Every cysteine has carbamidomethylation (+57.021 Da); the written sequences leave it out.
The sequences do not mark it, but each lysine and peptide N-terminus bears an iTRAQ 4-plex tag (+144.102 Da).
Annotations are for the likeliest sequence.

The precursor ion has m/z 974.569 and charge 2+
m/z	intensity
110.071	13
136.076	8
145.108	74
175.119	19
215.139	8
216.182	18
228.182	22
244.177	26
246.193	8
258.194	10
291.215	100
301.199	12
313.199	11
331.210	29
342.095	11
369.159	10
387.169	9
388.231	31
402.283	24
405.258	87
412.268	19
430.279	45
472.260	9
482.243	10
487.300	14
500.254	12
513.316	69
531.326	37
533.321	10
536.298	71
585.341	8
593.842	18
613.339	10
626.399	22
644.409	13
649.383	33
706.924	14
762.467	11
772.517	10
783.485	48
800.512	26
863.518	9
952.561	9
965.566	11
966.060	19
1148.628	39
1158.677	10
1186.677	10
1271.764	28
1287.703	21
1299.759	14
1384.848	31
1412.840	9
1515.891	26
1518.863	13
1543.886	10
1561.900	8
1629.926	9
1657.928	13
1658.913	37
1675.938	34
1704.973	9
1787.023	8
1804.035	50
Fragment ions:
  291.22 y1
  405.26 y2
  536.30 y3
  649.38 y4
  762.47 y5
  863.52 y6
  1148.63 y9
  1518.86 y12
  1704.97 y14
  244.18 b1
  331.21 b2
  430.28 b3
  531.33 b4
  644.41 b5
  800.51 b6
  1186.68 b10
  593.84 b10++
  1299.76 b11
  1412.84 b12
  706.92 b12++
  1543.89 b13
  1657.93 b14
  388.23 y2-NH3
  1287.70 y10-NH3
  313.20 b2-H2O
  412.27 b3-H2O
  513.32 b4-H2O
  626.40 b5-H2O
  783.49 b6-NH3
  216.18 a1
  402.28 a3
  772.52 a6
  1158.68 a10
  1271.76 a11
  1384.85 a12
  1515.89 a13
  1629.93 a14
  965.57 precursor-H2O++
  966.06 precursor-NH3++
  215.14 int TI
  387.17 int PGMT
  472.26 int LLMN
  500.25 int PGMTL
  613.34 int PGMTLL
  145.11 intact tag
Likeliest peptide: VSVTIRPGMTLLMNK
Estimated probability: 0.99
Calculated monoisotopic mass: 1947.1253 Da
Bond coverage: 12 of 14

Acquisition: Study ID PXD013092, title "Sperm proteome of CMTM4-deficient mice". Source species: Mus musculus. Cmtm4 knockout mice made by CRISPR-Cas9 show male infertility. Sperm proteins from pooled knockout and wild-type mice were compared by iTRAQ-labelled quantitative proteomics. Recorded for this sample: material: sperm; itraq mix: Cmtm4 knockout and wild type. Digestion enzyme: trypsin. Tandem mass spectra were obtained on Q Exactive.